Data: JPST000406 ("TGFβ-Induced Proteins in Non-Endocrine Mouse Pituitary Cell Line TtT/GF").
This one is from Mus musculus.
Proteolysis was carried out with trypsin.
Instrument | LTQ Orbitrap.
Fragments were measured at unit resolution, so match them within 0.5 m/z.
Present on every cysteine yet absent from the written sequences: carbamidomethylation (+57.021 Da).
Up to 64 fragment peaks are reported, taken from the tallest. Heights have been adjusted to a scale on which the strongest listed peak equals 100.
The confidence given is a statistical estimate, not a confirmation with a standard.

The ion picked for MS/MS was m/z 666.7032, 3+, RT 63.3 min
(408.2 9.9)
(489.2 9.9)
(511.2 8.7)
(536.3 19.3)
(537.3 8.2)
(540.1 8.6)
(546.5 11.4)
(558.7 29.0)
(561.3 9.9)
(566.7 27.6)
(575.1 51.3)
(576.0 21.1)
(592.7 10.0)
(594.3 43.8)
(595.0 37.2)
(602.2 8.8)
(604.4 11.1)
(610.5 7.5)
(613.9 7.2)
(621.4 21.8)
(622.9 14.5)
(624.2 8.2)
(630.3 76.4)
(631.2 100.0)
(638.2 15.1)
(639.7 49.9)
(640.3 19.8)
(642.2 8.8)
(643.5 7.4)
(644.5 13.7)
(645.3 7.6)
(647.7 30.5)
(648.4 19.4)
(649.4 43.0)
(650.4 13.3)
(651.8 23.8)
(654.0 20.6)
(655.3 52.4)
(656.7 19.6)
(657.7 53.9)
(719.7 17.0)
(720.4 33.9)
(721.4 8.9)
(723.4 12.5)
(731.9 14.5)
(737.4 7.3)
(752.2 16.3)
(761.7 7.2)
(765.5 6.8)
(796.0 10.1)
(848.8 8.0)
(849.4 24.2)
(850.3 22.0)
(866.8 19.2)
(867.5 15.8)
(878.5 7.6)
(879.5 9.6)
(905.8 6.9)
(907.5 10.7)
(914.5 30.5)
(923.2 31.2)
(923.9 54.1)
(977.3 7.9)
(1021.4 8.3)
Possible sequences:
1) AVGPHQFLGNQEAIQAAIK(+6) (99%)
Formula: C83[13C]6H142N26O26 | Precursor error: +4.4 ppm | Bonds covered: 10 of 18 | Precursor neutral mass: 1997.088 Da | Residues whose order the peaks leave open: A1-V2, G3-F7, L8-G9, A16-I18
Annotated peaks:
| m/z | ion |
|---|---|
| 923.9 | b18++ |
| 575.1 | y11++ or b11++ |
| 639.7 | b12++ |
| 649.4 | y6 |
| 720.4 | y7 |
| 914.5 | y17++ |
| 849.4 | y8 |
| 536.3 | y5 |
| 731.9 | b14++ |
| 650.4 | y6 isotope |
| 546.5 | y10++ |
| 907.5 | b9 |
| 796.0 | b15++ |
| 408.2 | y4 |
| 489.2 | y9++ |
| 721.4 | y7 isotope |
| 511.2 | b10++ |
| 1021.4 | b10 |
| 537.3 | y5 isotope |
| 977.3 | y9 |
| 737.4 | b7 |